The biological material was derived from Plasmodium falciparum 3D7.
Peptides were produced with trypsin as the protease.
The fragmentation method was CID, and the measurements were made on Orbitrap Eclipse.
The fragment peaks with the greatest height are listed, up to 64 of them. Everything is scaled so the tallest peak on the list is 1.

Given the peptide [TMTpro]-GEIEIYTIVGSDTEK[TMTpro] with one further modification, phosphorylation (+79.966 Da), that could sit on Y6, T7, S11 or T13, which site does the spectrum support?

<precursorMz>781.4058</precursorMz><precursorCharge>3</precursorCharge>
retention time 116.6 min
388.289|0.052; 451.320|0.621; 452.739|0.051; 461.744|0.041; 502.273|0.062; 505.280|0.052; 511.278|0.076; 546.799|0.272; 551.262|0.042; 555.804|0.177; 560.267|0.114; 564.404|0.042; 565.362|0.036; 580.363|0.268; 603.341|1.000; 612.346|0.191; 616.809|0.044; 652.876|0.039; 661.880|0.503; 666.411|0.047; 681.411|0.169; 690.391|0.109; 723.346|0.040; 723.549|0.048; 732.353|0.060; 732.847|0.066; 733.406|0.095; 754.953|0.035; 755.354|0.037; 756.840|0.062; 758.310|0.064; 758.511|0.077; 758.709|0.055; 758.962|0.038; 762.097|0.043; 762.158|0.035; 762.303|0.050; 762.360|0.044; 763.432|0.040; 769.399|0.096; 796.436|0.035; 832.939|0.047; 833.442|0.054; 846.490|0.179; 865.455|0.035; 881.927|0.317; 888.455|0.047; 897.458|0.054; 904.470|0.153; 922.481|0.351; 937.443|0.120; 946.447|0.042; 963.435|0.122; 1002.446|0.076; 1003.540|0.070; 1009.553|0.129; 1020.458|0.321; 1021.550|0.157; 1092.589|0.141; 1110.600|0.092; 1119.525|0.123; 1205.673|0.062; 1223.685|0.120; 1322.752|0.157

It is on S11, making the peptide [TMTpro]-GEIEIYTIVGS[Phospho]DTEK[TMTpro]. On the basis of y3 at 681.411 and y4 at 796.436, the site that fits is S11, not T13. Take y6 at 1020.458, y7 at 1119.525 and b9 at 1322.752: this evidence fits S11 and not T7. S11 fits b6 at 1009.553, y6 at 1020.458 and b9 at 1322.752; the alternative, Y6, fails to.

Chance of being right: 0.99
Matched peaks: 451.320 is y1, 580.363 is y2, 681.411 is y3, 796.436 is y4, 963.435 is y5, 1020.458 is y6, 1119.525 is y7, 560.267 is y7^2+, 616.809 is y8^2+, 733.406 is b4, 846.490 is b5, 1009.553 is b6, 1110.600 is b7, 1223.685 is b8, 1322.752 is b9, 865.455 is y5-H3PO4, 922.481 is y6-H3PO4, 1002.446 is y6-H2O, 461.744 is y6-H3PO4^2+, 1021.550 is y7-H3PO4, 511.278 is y7-H3PO4^2+, 551.262 is y7-H2O^2+, 1092.589 is b7-H2O, 1205.673 is b8-H2O